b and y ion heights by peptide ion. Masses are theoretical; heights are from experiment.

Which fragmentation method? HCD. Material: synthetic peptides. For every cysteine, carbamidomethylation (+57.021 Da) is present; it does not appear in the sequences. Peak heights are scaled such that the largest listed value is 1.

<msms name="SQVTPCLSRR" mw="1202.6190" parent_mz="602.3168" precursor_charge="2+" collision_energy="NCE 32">
<mz_values>216.098 175.119 788.420 394.713 315.166 445.237 494.771 416.214 889.467 1029.515 558.801 988.536</mz_values>
<intensity_values>1.000 0.460 0.340 0.330 0.320 0.200 0.160 0.150 0.110 0.100 0.080 0.060</intensity_values>
<annotation>"b2" "y1" "y6" "y6++" "b3" "y7++" "y8++" "b4" "y7" "b9" "y9++" "y8"</annotation>
</msms>

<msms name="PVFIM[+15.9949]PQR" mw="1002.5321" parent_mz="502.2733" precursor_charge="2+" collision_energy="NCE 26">
<mz_values>807.418 197.128 400.230 547.266 660.350 344.197 906.487 404.213 604.316 175.119 457.281 453.747</mz_values>
<intensity_values>1.000 0.531 0.198 0.198 0.198 0.188 0.146 0.104 0.073 0.052 0.052 0.021</intensity_values>
<annotation>"y6" "b2" "y3" "y4" "y5" "b3" "y7" "y6++" "b5" "y1" "b4" "y7++"</annotation>
</msms>

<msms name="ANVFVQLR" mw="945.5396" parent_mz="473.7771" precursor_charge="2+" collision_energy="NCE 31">
<mz_values>662.398 186.087 515.330 761.467 416.262 285.156 175.119 288.203 875.510 331.703 432.224</mz_values>
<intensity_values>1.000 0.720 0.660 0.410 0.200 0.140 0.070 0.030 0.020 0.010 0.010</intensity_values>
<annotation>"y5" "b2" "y4" "y6" "y3" "b3" "y1" "y2" "y7" "y5++" "b4"</annotation>
</msms>

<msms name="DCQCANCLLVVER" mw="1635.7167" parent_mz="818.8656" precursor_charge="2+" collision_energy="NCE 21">
<mz_values>403.230 502.298 1233.608 304.162 1002.540 1073.577 681.337 1234.501 888.497 615.382 564.154 404.123 276.065 1135.433 1333.570 728.466 1361.666 175.119 635.191 761.352 909.265 1022.349 749.234 617.308 1462.612</mz_values>
<intensity_values>1.000 0.600 0.580 0.500 0.480 0.460 0.430 0.390 0.290 0.230 0.220 0.210 0.200 0.190 0.170 0.160 0.160 0.140 0.120 0.110 0.100 0.080 0.070 0.040 0.030</intensity_values>
<annotation>"y3" "y4" "y10" "y2" "y8" "y9" "y11++" "b10" "y7" "y5" "b4" "b3" "b2" "b9" "b11" "y6" "y11" "y1" "b5" "y12++" "b7" "b8" "b6" "y10++" "b12"</annotation>
</msms>

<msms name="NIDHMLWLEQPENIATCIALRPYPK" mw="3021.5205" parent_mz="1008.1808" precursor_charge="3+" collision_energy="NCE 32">
<mz_values>1289.703 724.345 910.424 1218.666 1280.609 611.261 844.504 871.967 1023.508 1152.551 244.166 1117.619 480.220 1742.926 773.467 660.383 957.588 504.282 1057.059 1150.099 1402.787 1516.830 228.134 609.837 645.355 1206.641 1000.517 867.419 147.113 576.779 512.258 935.996 559.313 640.808 701.897 758.919 343.161 689.335 823.440 1272.161 1645.873 407.229 455.716 810.877 1870.984</mz_values>
<intensity_values>1.000 0.740 0.690 0.680 0.650 0.580 0.540 0.480 0.480 0.470 0.450 0.390 0.360 0.300 0.250 0.230 0.230 0.200 0.160 0.160 0.160 0.160 0.130 0.130 0.130 0.130 0.120 0.110 0.090 0.090 0.080 0.080 0.050 0.050 0.050 0.050 0.040 0.040 0.040 0.040 0.040 0.030 0.030 0.030 0.030</intensity_values>
<annotation>"y11" "b6" "b7" "y10" "b10" "b5" "y7" "y15++" "b8" "b9" "y2" "y9" "b4" "y15" "y6" "y5" "y8" "y4" "y18++" "y19++" "y12" "y13" "b2" "y10++" "y11++" "y20++" "y17++" "b14++" "y1" "b9++" "b8++" "y16++" "y9++" "b10++" "y12++" "y13++" "b3" "b11++" "y14++" "y21++" "y14" "y3" "b7++" "b13++" "y16"</annotation>
</msms>

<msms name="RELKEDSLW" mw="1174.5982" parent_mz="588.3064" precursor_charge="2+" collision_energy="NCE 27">
<mz_values>486.261 971.516 205.097 771.400 858.432 386.203 656.373 527.330 399.235 318.181 429.719 286.151 328.690 777.378 1019.504</mz_values>
<intensity_values>1.000 0.830 0.670 0.560 0.380 0.360 0.310 0.290 0.270 0.230 0.160 0.070 0.050 0.030 0.020</intensity_values>
<annotation>"b8++" "b8" "y1" "b6" "b7" "b6++" "b5" "b4" "b3" "y2" "b7++" "b2" "b5++" "y6" "y8"</annotation>
</msms>

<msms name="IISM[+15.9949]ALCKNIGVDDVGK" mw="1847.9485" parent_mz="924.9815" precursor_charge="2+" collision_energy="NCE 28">
<mz_values>811.897 204.134 303.203 689.346 418.230 533.257 1204.599 532.280 768.381 1160.617 1317.683 802.430 868.440 1044.568</mz_values>
<intensity_values>1.000 0.625 0.500 0.500 0.375 0.375 0.375 0.250 0.250 0.250 0.250 0.125 0.125 0.125</intensity_values>
<annotation>"y15++" "y2" "y3" "y7" "y4" "y5" "y11" "b5" "y14++" "b10" "y12" "y8" "y16++" "y10"</annotation>
</msms>

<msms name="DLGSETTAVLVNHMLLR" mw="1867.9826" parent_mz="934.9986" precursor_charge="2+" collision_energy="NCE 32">
<mz_values>995.582 1165.687 1094.650 882.498 1266.735 783.429 1367.783 229.118 669.386 175.119 286.140 1496.825 401.287 532.328 373.172 684.395 1640.879 502.214 775.347 820.943 603.262 792.432 874.415</mz_values>
<intensity_values>1.000 0.680 0.670 0.640 0.520 0.500 0.430 0.290 0.220 0.160 0.160 0.160 0.150 0.110 0.080 0.080 0.080 0.070 0.070 0.070 0.050 0.050 0.050</intensity_values>
<annotation>"y8" "y10" "y9" "y7" "y11" "y6" "y12" "b2" "y5" "y1" "b3" "y13" "y3" "y4" "b4" "y12++" "y15" "b5" "b8" "y15++" "b6" "y14++" "b9"</annotation>
</msms>

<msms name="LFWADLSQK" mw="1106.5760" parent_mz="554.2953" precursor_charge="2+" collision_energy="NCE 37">
<mz_values>661.352 362.203 847.431 475.287 590.314 261.160 275.171 147.113 994.499 447.239 518.276 633.303</mz_values>
<intensity_values>1.000 0.940 0.866 0.627 0.567 0.313 0.284 0.224 0.119 0.030 0.030 0.015</intensity_values>
<annotation>"y6" "y3" "y7" "y4" "y5" "b2" "y2" "y1" "y8" "b3" "b4" "b5"</annotation>
</msms>

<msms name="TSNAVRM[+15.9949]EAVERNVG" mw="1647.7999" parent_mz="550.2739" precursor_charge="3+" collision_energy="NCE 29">
<mz_values>730.867 673.846 774.383 638.327 189.087 673.363 574.294 588.793 737.857 744.400 374.167 303.130 453.211 445.252 488.729 976.452 175.108 388.690 629.337 873.442</mz_values>
<intensity_values>1.000 0.400 0.400 0.290 0.240 0.200 0.170 0.170 0.080 0.070 0.060 0.050 0.050 0.040 0.040 0.030 0.020 0.020 0.020 0.020</intensity_values>
<annotation>"y13++" "y12++" "y14++" "y11++" "b2" "y6" "y5" "y10++" "b13++" "y7" "b4" "b3" "b8++" "y4" "b9++" "b9" "y2" "b7++" "b6" "y8"</annotation>
</msms>

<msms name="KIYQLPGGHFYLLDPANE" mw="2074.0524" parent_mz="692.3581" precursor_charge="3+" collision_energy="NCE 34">
<mz_values>823.440 652.843 262.103 709.385 148.060 571.311 497.777 646.392 430.193 765.927 242.186 994.547 533.308 857.488 1141.615 333.140 743.445 871.967 545.220 800.466 907.485 1304.679</mz_values>
<intensity_values>1.000 0.770 0.720 0.620 0.560 0.560 0.450 0.310 0.230 0.140 0.110 0.110 0.080 0.070 0.050 0.030 0.030 0.030 0.020 0.020 0.020 0.020</intensity_values>
<annotation>"b14++" "b11++" "y2" "b12++" "y1" "b10++" "b9++" "b5" "y4" "b13++" "b2" "b9" "b4" "b8" "b10" "y3" "b6" "b15++" "y5" "b7" "b16++" "b11"</annotation>
</msms>